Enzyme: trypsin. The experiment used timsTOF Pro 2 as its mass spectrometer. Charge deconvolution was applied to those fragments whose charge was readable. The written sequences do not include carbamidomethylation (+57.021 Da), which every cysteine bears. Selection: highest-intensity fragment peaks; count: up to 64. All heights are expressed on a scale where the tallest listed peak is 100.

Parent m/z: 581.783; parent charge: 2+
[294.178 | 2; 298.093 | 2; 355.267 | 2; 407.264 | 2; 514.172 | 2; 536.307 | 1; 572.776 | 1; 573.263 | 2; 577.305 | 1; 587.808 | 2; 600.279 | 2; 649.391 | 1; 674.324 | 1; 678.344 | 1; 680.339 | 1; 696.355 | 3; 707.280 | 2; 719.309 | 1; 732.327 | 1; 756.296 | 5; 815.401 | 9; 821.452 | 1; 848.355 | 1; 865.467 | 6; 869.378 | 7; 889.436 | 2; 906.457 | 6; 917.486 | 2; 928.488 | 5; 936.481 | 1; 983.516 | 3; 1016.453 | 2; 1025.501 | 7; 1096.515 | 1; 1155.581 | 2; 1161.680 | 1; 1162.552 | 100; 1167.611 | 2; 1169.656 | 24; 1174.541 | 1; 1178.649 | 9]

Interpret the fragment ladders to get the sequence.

Precursor m/z 581.783, charge 2+, neutral mass 1161.551 Da.

Here is the y series, read from the C-terminus and starting from water plus a proton (19.018):
y2 294.178: +275.160 = a gap consistent with F + K
y3 407.264: +113.086 = L/I
y4 536.307: +129.043 = E
y5 649.391: +113.084 = L/I
y7 865.467: +216.076 = a gap consistent with D + T, or E + S
y8 1025.501: +160.034 = C(+57.02)
Going from the last y ion to the whole peptide (MH+): 137.06 = H

b series, N-terminal end first, starting from the mass of a proton (1.007):
b2 298.093: +297.086 = a gap consistent with C(+57.02) + H
b4 514.172: +216.079 = a gap consistent with D + T, or E + S
b6 756.296: +242.124 = a gap consistent with E + L/I, or K + N
b7 869.378: +113.082 = L/I
b8 1016.453: +147.075 = F
The gap from the last b ion to the whole peptide (MH+, less water) is 128.10, which corresponds to K

These singly charged ions give only part of the sequence: HC<gap 216.079>LELFK. I and L are not distinguished.

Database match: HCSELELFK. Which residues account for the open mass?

216.079 Da is SE, whose residues add up to 216.075.
The whole peptide comes to 1161.549 Da, against 1161.551 measured.

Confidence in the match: 99%
Assigned peaks: 294.178 = y2, 407.264 = y3, 536.307 = y4, 649.391 = y5, 865.467 = y7, 1025.501 = y8, 298.093 = b2, 514.172 = b4, 756.296 = b6, 869.378 = b7, 1016.453 = b8, 572.776 = precursor-H2O 2+, 573.263 = precursor-NH3 2+, 1162.552 = precursor